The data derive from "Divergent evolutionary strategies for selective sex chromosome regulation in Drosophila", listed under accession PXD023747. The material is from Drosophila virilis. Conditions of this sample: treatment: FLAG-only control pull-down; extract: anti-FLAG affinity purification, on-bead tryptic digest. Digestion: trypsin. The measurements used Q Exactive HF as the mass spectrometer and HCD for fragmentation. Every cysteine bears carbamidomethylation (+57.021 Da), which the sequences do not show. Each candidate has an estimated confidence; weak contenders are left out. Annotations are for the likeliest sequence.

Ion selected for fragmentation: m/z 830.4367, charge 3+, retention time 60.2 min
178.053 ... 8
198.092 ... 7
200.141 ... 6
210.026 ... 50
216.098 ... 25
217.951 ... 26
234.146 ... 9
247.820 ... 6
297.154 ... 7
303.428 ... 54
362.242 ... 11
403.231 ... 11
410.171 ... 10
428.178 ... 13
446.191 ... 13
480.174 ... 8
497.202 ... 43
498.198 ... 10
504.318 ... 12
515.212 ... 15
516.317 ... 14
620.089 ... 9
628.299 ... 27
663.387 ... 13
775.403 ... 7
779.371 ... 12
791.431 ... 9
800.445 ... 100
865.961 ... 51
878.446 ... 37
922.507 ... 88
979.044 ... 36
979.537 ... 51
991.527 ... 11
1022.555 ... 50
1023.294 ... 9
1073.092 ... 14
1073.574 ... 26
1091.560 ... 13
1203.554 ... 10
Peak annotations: 234.15 is y2+, 362.24 is y3+, 504.32 is y5+, 800.45 is y15++, 865.96 is y16++, 922.51 is y17++, 979.04 is y18++, 1022.56 is y19++, 1073.09 is y20++, 446.19 is b4+, 791.43 is y15-H2O++, 428.18 is b4-H2O+, 515.21 is b5-H2O+, 628.30 is b6-H2O+, 200.14 is internal AK, 216.10 is internal TN, 979.54 is y18++ iso1
Top hit: [Acetyl]-STNTSIIMPGERVTIVEDAAKSK
Match probability: 90%
Mods: acetylation on the N-terminus
Explained intensity: 57%
Bonds covered: 9 of 22
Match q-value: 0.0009
Taxon: Drosophila virilis